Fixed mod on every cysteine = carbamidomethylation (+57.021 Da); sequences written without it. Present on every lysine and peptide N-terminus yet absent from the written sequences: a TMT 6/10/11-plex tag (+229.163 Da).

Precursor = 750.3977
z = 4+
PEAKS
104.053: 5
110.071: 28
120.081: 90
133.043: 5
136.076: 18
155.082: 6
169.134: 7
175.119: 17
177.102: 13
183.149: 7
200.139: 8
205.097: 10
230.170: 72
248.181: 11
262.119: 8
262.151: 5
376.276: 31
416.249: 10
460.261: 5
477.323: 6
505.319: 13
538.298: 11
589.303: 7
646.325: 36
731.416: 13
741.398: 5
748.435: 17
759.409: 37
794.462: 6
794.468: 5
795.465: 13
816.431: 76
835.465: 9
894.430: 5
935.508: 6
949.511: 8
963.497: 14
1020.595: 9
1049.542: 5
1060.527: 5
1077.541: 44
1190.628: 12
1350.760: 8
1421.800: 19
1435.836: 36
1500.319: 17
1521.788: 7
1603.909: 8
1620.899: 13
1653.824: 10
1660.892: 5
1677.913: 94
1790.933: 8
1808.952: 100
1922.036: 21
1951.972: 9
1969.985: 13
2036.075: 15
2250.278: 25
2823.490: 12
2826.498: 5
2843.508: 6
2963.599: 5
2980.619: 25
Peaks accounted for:
ion	m/z
y14	1808.952
y13	1677.913
immonium F	120.081
b6	816.431
intact tag	230.170
b8	1077.541
b5	759.409
b4	646.325
immonium Y	136.076
y1	175.119
y6	748.435
y16	2036.075
b7	963.497
int. GF-28	177.102
y6-17	731.416
y12	1620.899
b9	1190.628
y4	538.298
int. GF	205.097
y7	835.465
y8	949.511
int. FN	262.119
y14-18	1790.933
b3	589.303
a7	935.508
b5-18	741.398
b2	460.261
a8	1049.542
y13-17	1660.892
immonium M	104.053
y2	262.151
Candidates:
* TEEGLGFNIMGGKEQNSPIYISR (high)
Modifications: only the fixed ones
Chemical formula: C126[13C]8H214N32[15N]2O41S
Monoisotopic mass: 2997.5636 Da
Bond coverage: 16 of 22
From protein: Protein lin-7 homolog C (LIN7C, Q9NUP9)
Position in protein: 99-121
Organism: Homo sapiens
Observed mass: 2997.562 Da
Order taken from the database: T1-E2, G12-Q15, P18-I19, Y20-I21

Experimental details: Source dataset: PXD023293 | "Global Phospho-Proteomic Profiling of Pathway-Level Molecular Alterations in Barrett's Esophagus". Species sampled: Homo sapiens. Sample conditions: material: esophageal biopsy; multiplexed: Barrett's esophagus, paired adjacent normal and non-Barrett's control biopsies. Digested with trypsin. MS used: Q Exactive HF-X. Fragment m/z values are singly charged equivalents where a charge could be assigned, and as recorded otherwise.